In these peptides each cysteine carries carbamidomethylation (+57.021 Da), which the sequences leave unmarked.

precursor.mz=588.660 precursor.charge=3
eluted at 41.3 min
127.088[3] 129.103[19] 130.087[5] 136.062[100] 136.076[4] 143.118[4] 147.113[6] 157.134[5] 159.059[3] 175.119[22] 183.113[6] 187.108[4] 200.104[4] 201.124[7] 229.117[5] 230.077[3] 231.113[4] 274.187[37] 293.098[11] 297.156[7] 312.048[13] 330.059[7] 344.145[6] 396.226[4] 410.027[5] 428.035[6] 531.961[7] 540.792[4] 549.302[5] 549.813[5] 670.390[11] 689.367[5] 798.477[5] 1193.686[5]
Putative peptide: LDDVQPAQVKPLADVR
Posterior probability: 0.90
Lower-ranked matches: nothing close
Elemental formula: C77H130N22O25; Calculated mass: 1762.9577 Da; Neutral mass: 1762.958 Da; Residues whose order the peaks leave open: L1-D2, V4-Q5, P6-V9, P11-D14
Ions assigned:
  175.119 y1
  201.124 a2
  229.117 b2
  274.187 y2
  297.156 internal QPA
  344.145 b3
  396.226 internal VQPA
  670.390 y6
  798.477 y7
  1193.686 y11

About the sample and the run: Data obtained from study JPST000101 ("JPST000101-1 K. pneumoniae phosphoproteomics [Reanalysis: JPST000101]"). Sample species: Klebsiella pneumoniae. Experimental condition: extract: phosphopeptide enrichment. Digestion of the proteins employed trypsin. Data acquired on TripleTOF 5600.